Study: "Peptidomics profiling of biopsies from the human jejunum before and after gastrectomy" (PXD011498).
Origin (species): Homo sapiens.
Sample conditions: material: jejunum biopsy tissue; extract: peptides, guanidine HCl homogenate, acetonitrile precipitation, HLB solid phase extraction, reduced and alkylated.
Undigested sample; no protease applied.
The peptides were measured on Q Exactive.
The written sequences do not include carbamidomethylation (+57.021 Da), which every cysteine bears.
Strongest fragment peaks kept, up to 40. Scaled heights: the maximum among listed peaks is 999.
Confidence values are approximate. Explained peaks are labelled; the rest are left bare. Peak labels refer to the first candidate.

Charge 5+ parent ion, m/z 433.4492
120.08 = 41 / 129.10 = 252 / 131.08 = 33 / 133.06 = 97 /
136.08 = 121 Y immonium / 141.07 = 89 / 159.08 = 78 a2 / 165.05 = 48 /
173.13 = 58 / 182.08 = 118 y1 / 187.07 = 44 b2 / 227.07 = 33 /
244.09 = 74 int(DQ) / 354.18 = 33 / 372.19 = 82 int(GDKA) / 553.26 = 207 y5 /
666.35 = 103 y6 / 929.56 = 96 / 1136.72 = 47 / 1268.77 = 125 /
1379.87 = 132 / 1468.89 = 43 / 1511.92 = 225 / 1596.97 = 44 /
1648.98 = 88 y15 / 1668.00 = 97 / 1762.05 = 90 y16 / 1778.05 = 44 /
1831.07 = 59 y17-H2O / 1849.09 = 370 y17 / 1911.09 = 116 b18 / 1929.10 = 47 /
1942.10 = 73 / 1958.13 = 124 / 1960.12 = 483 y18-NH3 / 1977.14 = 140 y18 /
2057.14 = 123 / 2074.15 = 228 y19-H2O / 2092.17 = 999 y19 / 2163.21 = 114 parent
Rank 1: ADQSIKVRISLKSALGDKAY
How sure: 0.99
PTMs: none
Elemental formula: C95H163N27O30
Calculated monoisotopic mass: 2162.2059 Da
Error: +1.7 ppm
Protein: Angiotensin-converting enzyme 2 (ACE2, Q9BYF1)
Protein positions: 614-633
Taxon: Homo sapiens
Measured neutral mass: 2162.210 Da
Residues the ladder does not order: K6-A14, G16-K18